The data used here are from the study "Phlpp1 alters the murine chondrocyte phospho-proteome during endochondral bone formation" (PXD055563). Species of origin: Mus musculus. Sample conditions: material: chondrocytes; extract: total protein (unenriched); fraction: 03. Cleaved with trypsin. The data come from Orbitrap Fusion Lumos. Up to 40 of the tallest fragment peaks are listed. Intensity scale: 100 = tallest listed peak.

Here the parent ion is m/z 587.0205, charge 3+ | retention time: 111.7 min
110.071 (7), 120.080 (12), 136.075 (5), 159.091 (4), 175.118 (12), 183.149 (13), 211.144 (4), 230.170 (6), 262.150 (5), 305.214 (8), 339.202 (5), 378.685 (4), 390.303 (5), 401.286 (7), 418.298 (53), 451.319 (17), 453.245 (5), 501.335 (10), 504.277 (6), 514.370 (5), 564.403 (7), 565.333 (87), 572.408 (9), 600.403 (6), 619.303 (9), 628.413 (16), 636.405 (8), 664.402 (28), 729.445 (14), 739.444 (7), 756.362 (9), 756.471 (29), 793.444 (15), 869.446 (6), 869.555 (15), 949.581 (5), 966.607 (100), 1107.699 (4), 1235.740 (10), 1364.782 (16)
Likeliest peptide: (tmtpro)-LM(ox)VEPLQNILIR
Reliability: 0.99
Elemental formula: C73[13C]7H140N18[15N]2O21S
Monoisotopic mass: 1758.0398 Da
Precursor mass error: -0.1 ppm
Intensity explained: 77%
Protein: Cullin-2 (Cul2, Q9D4H8)
Protein positions: 150-161
Species: Mus musculus
Annotation: 175.118 y1; 401.286 y3; 514.370 y4; 628.413 y5; 756.471 y6; 869.555 y7; 966.607 y8; 418.298 b1; 565.333 b2; 664.402 b3; 793.444 b4; 739.444 y6-17; 949.581 y8-17; 501.335 b2-64; 600.403 b3-64; 729.445 b4-64; 390.303 a1; 636.405 a3; 183.149 int PL-28; 211.144 int PL; 339.202 int PLQ; 453.245 int PLQN; 305.214 cleaved tag
Likely interfering peptide: (tmtpro)-K(tmtpro)QELEEILHDLESR (4+), giving 262.150 y2; 504.277 y4; 619.303 y5; 756.362 y6; 869.446 y7; 1107.699 b4